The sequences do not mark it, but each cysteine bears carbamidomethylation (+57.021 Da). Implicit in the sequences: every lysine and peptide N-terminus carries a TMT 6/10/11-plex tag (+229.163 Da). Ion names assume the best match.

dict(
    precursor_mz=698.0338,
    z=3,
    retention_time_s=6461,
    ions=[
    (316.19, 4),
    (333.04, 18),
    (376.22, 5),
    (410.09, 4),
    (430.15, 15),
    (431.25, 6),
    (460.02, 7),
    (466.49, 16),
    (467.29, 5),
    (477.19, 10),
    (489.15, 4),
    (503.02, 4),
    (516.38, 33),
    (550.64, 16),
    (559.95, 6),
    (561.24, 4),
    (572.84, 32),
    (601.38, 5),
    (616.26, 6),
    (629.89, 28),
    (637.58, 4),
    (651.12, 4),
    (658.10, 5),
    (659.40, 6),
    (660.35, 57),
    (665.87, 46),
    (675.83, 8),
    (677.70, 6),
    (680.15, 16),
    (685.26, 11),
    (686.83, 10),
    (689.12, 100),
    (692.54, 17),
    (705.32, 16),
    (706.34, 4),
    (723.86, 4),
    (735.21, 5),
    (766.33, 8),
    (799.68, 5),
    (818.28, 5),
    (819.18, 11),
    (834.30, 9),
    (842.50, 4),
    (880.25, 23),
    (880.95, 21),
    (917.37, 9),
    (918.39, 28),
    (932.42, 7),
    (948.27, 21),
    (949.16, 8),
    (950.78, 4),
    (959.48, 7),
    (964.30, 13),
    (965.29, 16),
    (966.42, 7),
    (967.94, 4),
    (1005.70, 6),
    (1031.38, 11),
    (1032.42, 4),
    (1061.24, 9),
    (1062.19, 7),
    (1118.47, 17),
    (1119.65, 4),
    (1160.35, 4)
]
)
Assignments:
333.04  y3
410.09  b5++
430.15  y4-H2O
516.38  b7++
561.24  y5
572.84  b8++
629.89  b9++
685.26  b10-H2O++
705.32  y7
706.34  y7 M+1
766.33  b12++
819.18  b5
834.30  y8
880.25  b14++
932.42  b6
948.27  y9
949.16  y9 M+1
959.48  b16++
1031.38  b7
1032.42  b7 M+1
1061.24  y10
1062.19  y10 M+1
1160.35  y11
Call: RNMGMIVINEGSLDGTR (firm)
Modifications: only the fixed ones
Explained intensity: 36%
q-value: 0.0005
Protein match: Phospholipid-transporting ATPase IA (Atp8a1, P70704)
Residues: 704-720
Organism: Mus musculus
Measured neutral mass: 2091.080 Da
Residues whose order the peaks leave open: R1-M5, G11-S12, L13-D14, G15-T16

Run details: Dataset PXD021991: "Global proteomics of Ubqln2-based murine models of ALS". Organisms in this study: Homo sapiens and Mus musculus. Experimental condition: material: hippocampus; tmt channels: Ubqln2 knockout and wild type littermates mixed; method: TMT10-plex SPS-MS3, Orbitrap Fusion; fraction: 8. The digestion used trypsin. Fragmentation = CID. Fragment tolerance: 0.5 m/z.